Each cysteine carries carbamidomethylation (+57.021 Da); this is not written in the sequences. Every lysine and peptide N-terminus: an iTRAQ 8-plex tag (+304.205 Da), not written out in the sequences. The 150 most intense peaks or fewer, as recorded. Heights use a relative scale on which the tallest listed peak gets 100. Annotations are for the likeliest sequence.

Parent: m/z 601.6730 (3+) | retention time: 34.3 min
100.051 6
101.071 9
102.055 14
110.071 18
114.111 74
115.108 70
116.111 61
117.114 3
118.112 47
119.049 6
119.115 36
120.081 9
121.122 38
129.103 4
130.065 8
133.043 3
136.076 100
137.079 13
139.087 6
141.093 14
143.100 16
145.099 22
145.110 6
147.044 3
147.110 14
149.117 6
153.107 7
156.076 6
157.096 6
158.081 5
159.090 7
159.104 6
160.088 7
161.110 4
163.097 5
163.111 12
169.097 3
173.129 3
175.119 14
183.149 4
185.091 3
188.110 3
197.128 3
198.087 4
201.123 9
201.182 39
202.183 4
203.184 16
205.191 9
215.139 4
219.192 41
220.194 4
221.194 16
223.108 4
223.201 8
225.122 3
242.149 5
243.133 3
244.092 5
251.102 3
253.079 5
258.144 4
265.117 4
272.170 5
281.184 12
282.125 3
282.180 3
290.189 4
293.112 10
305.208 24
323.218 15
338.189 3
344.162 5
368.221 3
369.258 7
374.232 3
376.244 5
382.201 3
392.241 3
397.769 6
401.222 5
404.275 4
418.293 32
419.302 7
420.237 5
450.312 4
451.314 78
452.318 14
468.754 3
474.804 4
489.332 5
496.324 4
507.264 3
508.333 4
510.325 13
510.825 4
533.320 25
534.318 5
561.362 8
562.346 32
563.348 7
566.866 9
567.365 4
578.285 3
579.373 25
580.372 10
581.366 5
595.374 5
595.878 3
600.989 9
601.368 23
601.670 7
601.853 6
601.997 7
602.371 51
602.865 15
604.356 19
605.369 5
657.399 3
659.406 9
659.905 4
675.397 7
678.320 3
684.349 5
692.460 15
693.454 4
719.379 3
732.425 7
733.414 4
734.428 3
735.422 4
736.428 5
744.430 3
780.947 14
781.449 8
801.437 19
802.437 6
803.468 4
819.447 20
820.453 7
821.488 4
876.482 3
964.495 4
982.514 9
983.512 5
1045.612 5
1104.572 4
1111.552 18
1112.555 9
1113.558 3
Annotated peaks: {"451.314": "y1", "579.373": "y2", "290.189": "y2(2+)", "692.460": "y3", "821.488": "y4", "418.293": "b1", "533.320": "b2", "604.356": "b3", "675.397": "b4", "732.425": "b5", "819.447": "b6", "982.514": "b7", "1111.552": "b8", "561.362": "y2-H2O", "562.346": "y2-NH3", "684.349": "y10-H2O(2+)", "801.437": "b6-H2O", "964.495": "b7-H2O", "601.670": "prec(3+)", "101.071": "Q immonium", "102.055": "E immonium", "136.076": "Y immonium", "305.208": "whole tag", "114.111": "reporter", "115.108": "reporter", "116.111": "reporter", "117.114": "reporter", "118.112": "reporter", "119.115": "reporter", "121.122": "reporter", "137.079": "Y immonium+i", "452.318": "y1+i", "563.348": "y2-NH3+i", "580.372": "y2+i", "802.437": "b6-H2O+i", "820.453": "b6+i", "983.512": "b7+i", "1112.555": "b8+i", "1113.558": "b8+2i"}
First choice: IN[+0.9840]AAGSYELQK (confident, 99%)
Mods: deamidation on N2; Error: -3.5 ppm; Share of listed intensity explained: 52%; Cleavages seen: 10 of 10; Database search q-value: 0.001; Neutral mass: 1801.997 Da

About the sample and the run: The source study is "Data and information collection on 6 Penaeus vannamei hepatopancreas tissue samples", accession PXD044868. The material is from Penaeus vannamei. Sample details: material: hepatopancreas; treatment: white spot syndrome virus infection; time: 12 h post infection. Protein cleavage by trypsin. Instrument = Q Exactive HF.